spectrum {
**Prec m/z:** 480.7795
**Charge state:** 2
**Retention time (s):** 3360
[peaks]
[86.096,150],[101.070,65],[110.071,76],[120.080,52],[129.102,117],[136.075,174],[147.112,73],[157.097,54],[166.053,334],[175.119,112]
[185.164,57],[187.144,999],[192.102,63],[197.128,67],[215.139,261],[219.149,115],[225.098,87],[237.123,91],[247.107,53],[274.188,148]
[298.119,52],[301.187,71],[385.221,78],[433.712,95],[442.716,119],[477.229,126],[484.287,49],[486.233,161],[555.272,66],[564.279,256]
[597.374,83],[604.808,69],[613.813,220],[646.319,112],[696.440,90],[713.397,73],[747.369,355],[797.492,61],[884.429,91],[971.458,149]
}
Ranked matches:
1. YTVLVHTK (confidence 0.99)
Error: +0.4 ppm | Share of listed intensity explained: 21% | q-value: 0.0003 | Observed mass: 959.544 Da | Order not fixed by the main ion series: none
Interpreted peaks: 86.096 is Imm-L/I; 110.071 is Imm-H; 129.102 is y1-H2O; 136.075 is Imm-Y; 147.112 is y1; 237.123 is a2; 247.107 is b2-H2O; 385.221 is y3; 484.287 is y4; 597.374 is y5; 696.440 is y6; 713.397 is b6; 797.492 is y7

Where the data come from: Recorded for this sample: organism: Saccharomyces cerevisiae. Proteins were cut into peptides with trypsin. Fragmented using HCD.